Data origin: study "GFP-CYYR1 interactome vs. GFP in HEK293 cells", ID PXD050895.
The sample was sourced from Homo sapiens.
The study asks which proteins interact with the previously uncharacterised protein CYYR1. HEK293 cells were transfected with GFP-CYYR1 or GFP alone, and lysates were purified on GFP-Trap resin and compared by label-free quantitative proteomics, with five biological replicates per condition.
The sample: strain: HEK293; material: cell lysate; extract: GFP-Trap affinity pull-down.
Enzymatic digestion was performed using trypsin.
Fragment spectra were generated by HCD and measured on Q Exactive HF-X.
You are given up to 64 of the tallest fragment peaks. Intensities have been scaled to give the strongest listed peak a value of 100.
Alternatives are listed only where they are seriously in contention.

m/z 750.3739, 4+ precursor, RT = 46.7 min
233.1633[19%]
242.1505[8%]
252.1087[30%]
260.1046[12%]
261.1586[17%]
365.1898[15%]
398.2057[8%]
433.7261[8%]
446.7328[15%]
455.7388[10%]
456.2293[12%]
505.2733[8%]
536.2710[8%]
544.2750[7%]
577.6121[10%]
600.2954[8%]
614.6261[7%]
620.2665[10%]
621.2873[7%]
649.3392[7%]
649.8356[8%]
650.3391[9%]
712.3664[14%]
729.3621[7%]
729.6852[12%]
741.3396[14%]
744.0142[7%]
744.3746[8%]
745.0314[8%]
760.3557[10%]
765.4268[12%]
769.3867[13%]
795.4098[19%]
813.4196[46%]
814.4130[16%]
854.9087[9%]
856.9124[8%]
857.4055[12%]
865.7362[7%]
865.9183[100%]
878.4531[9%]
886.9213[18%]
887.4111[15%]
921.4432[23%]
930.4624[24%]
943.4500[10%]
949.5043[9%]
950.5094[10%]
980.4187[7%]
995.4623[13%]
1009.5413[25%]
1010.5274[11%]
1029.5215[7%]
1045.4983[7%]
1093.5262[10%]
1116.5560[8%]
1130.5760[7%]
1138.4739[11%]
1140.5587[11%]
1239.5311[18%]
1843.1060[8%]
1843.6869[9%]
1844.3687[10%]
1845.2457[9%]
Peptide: AANRDLATPVMQPCTALDSHKELNTSSK
Assignment confidence: 90%
Other possibilities: none close
PTMs: none; Chemical formula: C124H208N38O44S2; Monoisotopic mass: 2997.4648 Da; Error: +0.6 ppm; Share of listed intensity explained: 44%; Bond coverage: 8 of 27; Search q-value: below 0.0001; Source protein: Gamma-taxilin (TXLNG, Q9NUQ3); Position in protein: 467-494; Order taken from the database: A1-A7, M11-Q12, P13-D18, S19-E22, N24-K28
Explained peaks: internal MQ = 260.1046 | b8-H2O^2+ = 398.2057 | b9-H2O^2+ = 446.7328 | b9^2+ = 455.7388 | internal PVMQ = 456.2293 | b10^2+ = 505.2733 | y5 = 536.2710 | y16^3+ = 577.6121 | y6 = 649.3392 | b7 = 712.3664 | y20^3+ = 729.3621 | b8-H2O = 795.4098 | b8 = 813.4196 | y16-H2O^2+ = 856.9124 | y16-NH3^2+ = 857.4055 | y16^2+ = 865.9183 | y17-NH3^2+ = 921.4432 | y18^2+ = 995.4623 | b10 = 1009.5413 | y20^2+ = 1093.5262 | y10 = 1130.5760